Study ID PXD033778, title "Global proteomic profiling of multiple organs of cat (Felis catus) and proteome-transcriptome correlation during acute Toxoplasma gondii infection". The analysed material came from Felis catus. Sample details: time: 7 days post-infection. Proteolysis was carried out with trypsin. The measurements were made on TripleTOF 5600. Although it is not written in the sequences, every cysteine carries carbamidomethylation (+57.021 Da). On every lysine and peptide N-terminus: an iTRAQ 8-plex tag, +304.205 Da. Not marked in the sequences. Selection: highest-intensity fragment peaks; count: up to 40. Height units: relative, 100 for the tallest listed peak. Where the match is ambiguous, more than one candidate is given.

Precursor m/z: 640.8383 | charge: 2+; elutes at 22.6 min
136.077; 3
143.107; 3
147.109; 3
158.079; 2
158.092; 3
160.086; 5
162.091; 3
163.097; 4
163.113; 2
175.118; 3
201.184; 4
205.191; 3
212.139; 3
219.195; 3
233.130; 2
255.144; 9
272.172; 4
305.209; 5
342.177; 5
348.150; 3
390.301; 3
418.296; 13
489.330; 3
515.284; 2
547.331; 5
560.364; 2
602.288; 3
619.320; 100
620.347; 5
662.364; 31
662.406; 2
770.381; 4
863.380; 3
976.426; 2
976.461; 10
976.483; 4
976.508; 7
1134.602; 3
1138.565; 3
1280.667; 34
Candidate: IEDPYSPR
Certainty: probable
PTMs: only the fixed ones | Chemical formula: C50[13C]7H89N14[15N]O18 | Precursor error: -7.4 ppm | Intensity explained: 72% | Cleavages seen: 5 of 7 | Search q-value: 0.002 | Source protein: Laminin subunit beta 1 (LAMB1, A0ABI7X5Y1) | Position in protein: 216-223 | Species: Felis catus | Observed mass: 1279.662 Da | Residues the ladder does not order: P4-S6
Interpreted peaks:
- 619.320: y5
- 1280.667: precursor
- 662.364: b3
- 418.296: b1
- 255.144: y2-NH3
- 342.177: y3-NH3
- 547.331: b2
- 305.209: tag ion
- 272.172: y2
- 863.380: y7
- 136.077: immonium Y
- 175.118: y1
- 158.092: y1-NH3
- 390.301: a1
- 602.288: y5-NH3